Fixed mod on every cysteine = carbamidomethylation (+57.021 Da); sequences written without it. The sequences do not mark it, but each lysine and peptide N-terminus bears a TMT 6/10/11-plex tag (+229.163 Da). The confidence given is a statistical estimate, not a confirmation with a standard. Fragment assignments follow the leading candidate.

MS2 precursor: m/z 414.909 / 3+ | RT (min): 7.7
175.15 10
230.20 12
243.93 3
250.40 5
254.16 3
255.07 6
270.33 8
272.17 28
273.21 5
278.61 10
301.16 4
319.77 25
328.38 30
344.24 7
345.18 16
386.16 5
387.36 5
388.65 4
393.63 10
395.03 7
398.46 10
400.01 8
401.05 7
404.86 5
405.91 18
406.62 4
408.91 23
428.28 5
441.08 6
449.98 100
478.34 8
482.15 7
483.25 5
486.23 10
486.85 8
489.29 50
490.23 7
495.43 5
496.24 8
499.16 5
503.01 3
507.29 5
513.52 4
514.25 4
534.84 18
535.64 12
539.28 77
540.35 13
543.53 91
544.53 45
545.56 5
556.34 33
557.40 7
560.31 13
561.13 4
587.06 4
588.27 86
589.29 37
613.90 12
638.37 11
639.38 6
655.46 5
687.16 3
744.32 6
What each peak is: 175.15 is y1+, 272.17 is y2+, 428.28 is y3+, 556.34 is y5+, 278.61 is y5++, 655.46 is y6+, 328.38 is y6++, 449.98 is y9++, 345.18 is b1+, 489.29 is b3+, 588.27 is b4+, 744.32 is b6+, 486.23 is b8++, 534.84 is b9++, 254.16 is y2-H2O+, 638.37 is y6-NH3+, 560.31 is a4+, 490.23 is b3+ 13C, 557.40 is y5+ 13C, 589.29 is b4+ 13C
Sequence: DSGVVGARPR
Confidence: 0.99
Elemental formula: C49[13C]4H92N17[15N]O16
Calculated monoisotopic mass: 1241.7043 Da
Bonds covered: 8 of 9
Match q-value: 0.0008

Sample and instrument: Organisms in this study: Homo sapiens and Mus musculus. Conditions of this sample: material: sorted blood reticulocytes; method: TMT multiplexed, SPS-MS3 with FAIMS; fraction: BPRP fraction 09. Peptides were generated by digestion with trypsin. The method of fragmentation was CID. Fragment m/z values are accurate only to about 0.5.